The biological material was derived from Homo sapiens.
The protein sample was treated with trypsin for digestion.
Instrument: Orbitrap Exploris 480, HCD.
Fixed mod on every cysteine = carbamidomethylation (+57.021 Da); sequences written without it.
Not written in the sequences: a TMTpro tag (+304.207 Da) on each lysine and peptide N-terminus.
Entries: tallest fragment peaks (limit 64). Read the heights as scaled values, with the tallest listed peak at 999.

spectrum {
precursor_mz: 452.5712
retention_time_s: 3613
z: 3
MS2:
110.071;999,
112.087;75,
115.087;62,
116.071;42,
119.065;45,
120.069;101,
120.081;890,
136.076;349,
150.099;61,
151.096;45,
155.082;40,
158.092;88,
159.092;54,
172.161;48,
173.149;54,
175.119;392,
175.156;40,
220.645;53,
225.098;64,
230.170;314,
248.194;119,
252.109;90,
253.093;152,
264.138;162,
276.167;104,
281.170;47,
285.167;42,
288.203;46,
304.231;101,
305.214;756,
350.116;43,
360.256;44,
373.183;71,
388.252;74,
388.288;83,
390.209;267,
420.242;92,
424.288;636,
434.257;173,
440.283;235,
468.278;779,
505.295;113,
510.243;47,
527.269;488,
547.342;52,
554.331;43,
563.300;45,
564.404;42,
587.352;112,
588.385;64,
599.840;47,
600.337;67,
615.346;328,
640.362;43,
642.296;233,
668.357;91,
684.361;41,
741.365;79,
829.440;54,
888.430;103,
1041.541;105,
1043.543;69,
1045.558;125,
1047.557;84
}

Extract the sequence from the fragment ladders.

The 3+ precursor ion, m/z 452.5712, has neutral mass 1354.692 Da.

y series, reading in from the C-terminus, initial value water plus a proton (19.018):
y1 175.119: +156.101 = R
y2 276.167: +101.048 = T
y3 390.209: +114.042 = N
y4 527.269: +137.060 = H
y5 642.296: +115.027 = D
y6 741.365: +99.069 = V
y7 888.430: +147.065 = F
What remains between the final y ion and the whole peptide (MH+)? 467.27 = Y with the terminal +304.21

b series, read from the N-terminus, starting from a proton (1.007):
b1 468.278: +467.271 = Y with the terminal +304.21
b2 615.346: +147.068 = F
b4 829.440: +214.094 = maybe D + V; order not shown

Matched peptide: YFVDHNTR. Calculated mass: 1354.695 Da.

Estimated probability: 99%
Peak assignments: H immonium (110.07) | R-NH3 immonium (112.09) | F immonium (120.08) | Y immonium (136.08) | y1-NH3 (158.09) | y1 (175.12) | int. DH-CO (225.10) | int. HN (252.11) | int. DH (253.09) | y4++ (264.14) | y2 (276.17) | tag ion (305.21) | y3-NH3 (373.18) | y3 (390.21) | a1 (440.28) | b1 (468.28) | y4-NH3 (510.24) | y4 (527.27) | a2 (587.35) | b2 (615.35) | y5 (642.30) | y6 (741.37) | b4 (829.44) | y7 (888.43)